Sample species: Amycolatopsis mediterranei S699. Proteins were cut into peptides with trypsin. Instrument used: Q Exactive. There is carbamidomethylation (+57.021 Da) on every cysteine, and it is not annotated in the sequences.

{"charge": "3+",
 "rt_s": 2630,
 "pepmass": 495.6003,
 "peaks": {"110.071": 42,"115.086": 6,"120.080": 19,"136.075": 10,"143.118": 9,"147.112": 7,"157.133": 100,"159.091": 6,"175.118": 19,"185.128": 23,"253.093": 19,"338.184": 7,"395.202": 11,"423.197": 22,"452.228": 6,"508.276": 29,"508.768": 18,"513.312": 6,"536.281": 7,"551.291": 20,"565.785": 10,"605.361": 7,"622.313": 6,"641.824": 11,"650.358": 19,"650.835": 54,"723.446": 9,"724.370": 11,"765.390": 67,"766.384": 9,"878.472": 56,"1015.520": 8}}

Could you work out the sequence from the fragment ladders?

From precursor m/z 495.6003 and charge 3+, the neutral mass comes to 1483.779 Da.

Reading the y ions from the C-terminus, with water plus a proton (19.018) as the start:
y1 175.118: +156.100 = R
y2 338.184: +163.066 = Y
y3 452.228: +114.044 = N
y4 551.291: +99.063 = V
y5 650.358: +99.067 = V
y6 765.390: +115.032 = D
y7 878.472: +113.082 = L/I
y8 1015.520: +137.048 = H
From the final y ion to the whole peptide (MH+): 469.27 = a gap (residues unknown)

What the steps support is [469.27 Da]HLDVVNYR; they leave the rest open. Any L could be I.

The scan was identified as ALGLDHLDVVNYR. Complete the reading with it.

469.27: ALGLD, 469.254 by calculation
Calculated mass 1483.778 Da; observed 1483.779 Da.

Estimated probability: 0.99
Ions assigned: 175.118 = y1, 338.184 = y2, 452.228 = y3, 551.291 = y4, 650.358 = y5, 765.390 = y6, 878.472 = y7, 1015.520 = y8, 508.276 = y8(2+), 565.785 = y9(2+), 622.313 = y10(2+), 650.835 = y11(2+), 185.128 = b2, 641.824 = y11-H2O(2+), 157.133 = a2, 253.093 = int DH, 423.197 = int GLDH, 110.071 = imm H, 136.075 = imm Y